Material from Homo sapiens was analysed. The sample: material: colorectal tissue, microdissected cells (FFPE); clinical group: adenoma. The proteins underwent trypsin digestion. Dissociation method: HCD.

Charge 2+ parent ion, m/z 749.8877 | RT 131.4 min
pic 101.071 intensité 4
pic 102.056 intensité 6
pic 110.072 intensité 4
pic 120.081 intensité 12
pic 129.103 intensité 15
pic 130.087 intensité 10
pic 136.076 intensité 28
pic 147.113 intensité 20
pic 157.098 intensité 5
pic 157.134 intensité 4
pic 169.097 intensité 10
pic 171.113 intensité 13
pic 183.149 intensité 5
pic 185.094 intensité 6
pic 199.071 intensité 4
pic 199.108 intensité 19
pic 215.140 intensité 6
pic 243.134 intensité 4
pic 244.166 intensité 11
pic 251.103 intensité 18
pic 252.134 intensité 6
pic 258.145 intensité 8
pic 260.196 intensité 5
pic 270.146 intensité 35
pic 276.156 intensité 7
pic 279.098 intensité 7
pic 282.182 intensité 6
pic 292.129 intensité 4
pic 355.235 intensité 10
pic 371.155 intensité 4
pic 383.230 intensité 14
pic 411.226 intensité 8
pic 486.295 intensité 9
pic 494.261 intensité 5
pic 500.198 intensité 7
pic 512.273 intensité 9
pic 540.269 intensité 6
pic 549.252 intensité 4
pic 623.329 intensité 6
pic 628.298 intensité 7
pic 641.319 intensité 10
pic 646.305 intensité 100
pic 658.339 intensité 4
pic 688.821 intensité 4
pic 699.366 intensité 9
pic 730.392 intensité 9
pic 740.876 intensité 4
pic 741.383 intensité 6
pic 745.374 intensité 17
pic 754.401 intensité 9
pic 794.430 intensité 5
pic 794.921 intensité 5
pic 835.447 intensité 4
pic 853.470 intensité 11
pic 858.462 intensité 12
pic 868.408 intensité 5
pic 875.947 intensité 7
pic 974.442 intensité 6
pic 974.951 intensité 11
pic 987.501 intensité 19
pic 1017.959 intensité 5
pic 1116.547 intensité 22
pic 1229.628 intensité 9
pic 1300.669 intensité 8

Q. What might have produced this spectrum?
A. TPALEELVPGSEEK
Est. probability: 99%

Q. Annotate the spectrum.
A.
| m/z | ion |
|---|---|
| 102.056 | immonium E |
| 129.103 | y1-H2O |
| 130.087 | y1-NH3 |
| 147.113 | y1 |
| 169.097 | PA internal |
| 171.113 | a2 |
| 199.108 | b2 |
| 215.140 | LE-CO internal |
| 243.134 | LE internal |
| 252.134 | b3-H2O |
| 258.145 | y2-H2O |
| 270.146 | b3 |
| 276.156 | y2 |
| 282.182 | PAL internal |
| 355.235 | a4 |
| 371.155 | PGSE internal |
| 383.230 | b4 |
| 411.226 | PALE internal |
| 500.198 | PGSEE internal |
| 512.273 | b5 |
| 540.269 | PALEE internal |
| 549.252 | y5 |
| 628.298 | y6-H2O |
| 641.319 | b6 |
| 646.305 | y6 |
| 699.366 | y13(2+) |
| 740.876 | precursor-H2O(2+) |
| 741.383 | precursor-H2O(2+)+i |
| 745.374 | y7 |
| 754.401 | b7 |
| 853.470 | b8 |
| 858.462 | y8 |
| 987.501 | y9 |
| 1116.547 | y10 |
| 1229.628 | y11 |
| 1300.669 | y12 |

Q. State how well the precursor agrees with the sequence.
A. From the calculated m/z, 749.8854, an error of +3.1 ppm follows.

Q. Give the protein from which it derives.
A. Solute carrier family 35 member E2B (SLC35E2B, P0CK96), residues 7 to 20 (shared; other genes: 1).

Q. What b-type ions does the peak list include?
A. b2, b3, b4, b5, b6, b7 and b8.